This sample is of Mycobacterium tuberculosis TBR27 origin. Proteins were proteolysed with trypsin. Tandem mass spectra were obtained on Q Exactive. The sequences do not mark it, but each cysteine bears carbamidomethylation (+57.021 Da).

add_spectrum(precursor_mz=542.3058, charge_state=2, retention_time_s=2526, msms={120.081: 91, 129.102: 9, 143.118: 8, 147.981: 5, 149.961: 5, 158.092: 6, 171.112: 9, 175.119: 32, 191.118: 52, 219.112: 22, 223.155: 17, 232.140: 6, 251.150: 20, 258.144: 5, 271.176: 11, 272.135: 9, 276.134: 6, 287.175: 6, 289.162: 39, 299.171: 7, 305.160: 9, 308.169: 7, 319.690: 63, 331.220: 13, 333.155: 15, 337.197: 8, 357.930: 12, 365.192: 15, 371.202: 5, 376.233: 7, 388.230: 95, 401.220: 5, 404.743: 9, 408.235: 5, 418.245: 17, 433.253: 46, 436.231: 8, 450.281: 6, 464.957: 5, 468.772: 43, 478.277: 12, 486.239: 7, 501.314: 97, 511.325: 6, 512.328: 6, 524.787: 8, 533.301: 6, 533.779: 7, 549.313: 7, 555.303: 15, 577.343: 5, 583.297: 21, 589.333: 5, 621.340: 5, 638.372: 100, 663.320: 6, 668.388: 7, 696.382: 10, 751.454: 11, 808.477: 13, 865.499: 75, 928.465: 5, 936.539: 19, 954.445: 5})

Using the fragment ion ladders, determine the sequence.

Precursor m/z 542.3058 at 2+ works out to 1082.597 Da neutral mass.

y series, C-terminal residue first, counted from water plus a proton (19.018):
y1 175.119: +156.101 = R
y2 232.140: +57.021 = G
y3 289.162: +57.022 = G
y4 388.230: +99.068 = V
y5 501.314: +113.084 = L/I
y6 638.372: +137.058 = H
y7 751.454: +113.082 = L/I
y8 808.477: +57.023 = G
y9 865.499: +57.022 = G
y10 936.539: +71.040 = A
Delta mass, final y ion to intact peptide (MH+): 147.07 = F

The b ladder begins at 1.007 (a proton) and is read from the N-terminus:
b2 219.112: +218.105 = a mass that would fit A + F
b3 276.134: +57.022 = G
b4 333.155: +57.021 = G
b6 583.297: +250.142 = a mass that would fit H + L/I
b7 696.382: +113.085 = L/I

The peptide that matches is FAGGLHIVGGR, with a calculated mass of 1082.599 Da. Telling L from I takes more than these masses.

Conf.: almost certain, 99%
Annotated peaks:
175.12  y1
232.14  y2
289.16  y3
388.23  y4
501.31  y5
638.37  y6
319.69  y6^2
751.45  y7
376.23  y7^2
808.48  y8
404.74  y8^2
865.50  y9
433.25  y9^2
936.54  y10
468.77  y10^2
219.11  b2
276.13  b3
333.16  b4
583.30  b6
696.38  b7
158.09  y1-17
272.14  y3-17
371.20  y4-17
621.34  y6-17
191.12  a2
305.16  a4
555.30  a6
668.39  a7
533.30  p-18^2
143.12  int. GL-28
171.11  int. GL
223.16  int. LH-28
251.15  int. LH
299.17  int. AGGL
308.17  int. GLH
365.19  int. GGLH
120.08  imm F